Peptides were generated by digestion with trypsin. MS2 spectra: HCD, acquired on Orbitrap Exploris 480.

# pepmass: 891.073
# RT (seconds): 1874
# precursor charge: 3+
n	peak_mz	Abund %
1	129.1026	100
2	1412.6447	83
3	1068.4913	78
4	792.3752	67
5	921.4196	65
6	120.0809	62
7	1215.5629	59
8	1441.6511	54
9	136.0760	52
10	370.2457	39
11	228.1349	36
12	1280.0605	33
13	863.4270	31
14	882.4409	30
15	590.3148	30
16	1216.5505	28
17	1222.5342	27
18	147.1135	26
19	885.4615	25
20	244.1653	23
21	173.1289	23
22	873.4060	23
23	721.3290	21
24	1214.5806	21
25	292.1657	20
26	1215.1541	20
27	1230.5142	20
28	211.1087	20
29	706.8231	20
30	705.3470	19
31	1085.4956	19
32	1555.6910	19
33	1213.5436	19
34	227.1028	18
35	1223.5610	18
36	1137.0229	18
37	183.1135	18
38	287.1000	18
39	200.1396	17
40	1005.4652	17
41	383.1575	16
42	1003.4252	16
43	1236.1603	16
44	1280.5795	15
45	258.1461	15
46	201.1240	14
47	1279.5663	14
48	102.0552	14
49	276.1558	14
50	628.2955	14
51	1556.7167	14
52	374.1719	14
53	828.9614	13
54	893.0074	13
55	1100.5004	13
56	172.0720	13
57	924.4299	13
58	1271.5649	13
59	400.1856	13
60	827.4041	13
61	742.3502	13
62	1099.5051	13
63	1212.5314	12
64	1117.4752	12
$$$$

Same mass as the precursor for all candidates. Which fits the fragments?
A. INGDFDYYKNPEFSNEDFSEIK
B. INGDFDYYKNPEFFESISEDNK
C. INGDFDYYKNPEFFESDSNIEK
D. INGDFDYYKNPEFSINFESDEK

Answer: C

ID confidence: confident
Fragment assignments:
- 147.1135: y1
- 276.1558: y2
- 590.3148: y5
- 705.3470: y6
- 792.3752: y7
- 921.4196: y8
- 1068.4913: y9
- 1215.5629: y10
- 1441.6511: y12
- 721.3290: y12++
- 1555.6910: y13
- 1005.4652: y16++
- 1222.5342: y20++
- 1279.5663: y21++
- 228.1349: b2
- 400.1856: b4
- 129.1026: y1-H2O
- 258.1461: y2-H2O
- 1213.5436: y20-H2O++
- 211.1087: b2-NH3
- 383.1575: b4-NH3
- 1212.5314: b10-H2O
- 200.1396: a2
- 172.0720: NG internal
- 227.1028: PE internal
- 287.1000: NGD internal
- 292.1657: YK internal
- 374.1719: PEF internal
- 102.0552: imm E
- 120.0809: imm F
- 136.0760: imm Y
- 1280.0605: y21++ M+1